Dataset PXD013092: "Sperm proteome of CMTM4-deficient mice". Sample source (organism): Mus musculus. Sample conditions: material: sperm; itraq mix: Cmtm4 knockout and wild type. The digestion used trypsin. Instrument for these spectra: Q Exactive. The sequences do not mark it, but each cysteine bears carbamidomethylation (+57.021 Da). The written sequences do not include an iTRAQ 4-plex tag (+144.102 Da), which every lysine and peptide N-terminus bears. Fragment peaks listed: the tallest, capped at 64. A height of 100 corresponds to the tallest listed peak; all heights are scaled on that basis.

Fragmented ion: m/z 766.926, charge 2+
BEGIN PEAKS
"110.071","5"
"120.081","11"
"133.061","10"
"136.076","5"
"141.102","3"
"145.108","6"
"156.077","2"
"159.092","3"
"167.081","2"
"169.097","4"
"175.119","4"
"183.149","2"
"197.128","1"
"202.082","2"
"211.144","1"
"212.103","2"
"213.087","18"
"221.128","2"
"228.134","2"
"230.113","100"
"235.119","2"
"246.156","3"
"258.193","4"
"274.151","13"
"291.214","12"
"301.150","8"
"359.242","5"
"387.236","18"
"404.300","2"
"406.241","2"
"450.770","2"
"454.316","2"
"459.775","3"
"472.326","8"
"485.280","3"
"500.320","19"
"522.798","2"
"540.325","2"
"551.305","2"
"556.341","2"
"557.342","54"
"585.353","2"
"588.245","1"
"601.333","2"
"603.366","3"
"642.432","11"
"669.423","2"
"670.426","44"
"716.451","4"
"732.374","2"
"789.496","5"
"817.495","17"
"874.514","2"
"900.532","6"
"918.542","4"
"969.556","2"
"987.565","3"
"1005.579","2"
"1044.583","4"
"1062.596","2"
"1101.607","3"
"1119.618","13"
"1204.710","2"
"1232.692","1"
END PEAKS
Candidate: EILGLFTSGGLAPN (99%)
PTMs: only the fixed ones; Elemental formula: C67[13C]3H113N16[15N]O21; Monoisotopic mass: 1531.8368 Da; Explained intensity: 82%; Bond coverage: 13 of 13; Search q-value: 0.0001; Protein: Cation channel sperm-associated auxiliary subunit beta (Catsperb, A2RTF1); Protein positions: 72-85; Organism: Mus musculus; Precursor neutral mass: 1531.837 Da; Stretches of unproven order: none
Interpreted peaks: y2 (230.113), b4 (557.342), b5 (670.426), b3 (500.320), b2 (387.236), y2-NH3 (213.087), b6 (817.495), b10 (1119.618), b1 (274.151), a5 (642.432), imm F (120.081), y1 (133.061), y3 (301.150), a3 (472.326), b7-H2O (900.532), tag ion (145.108), a2 (359.242), a6 (789.496), b7 (918.542), b9-H2O (1044.583), int. AP (169.097), a1 (246.156), b8-H2O (987.565), b10-H2O (1101.607), int. AP-CO (141.102), b9 (1062.596), int. GGL (228.134), int. SGG (202.082), y2-H2O (212.103), b8 (1005.579), a11 (1204.710), b11 (1232.692)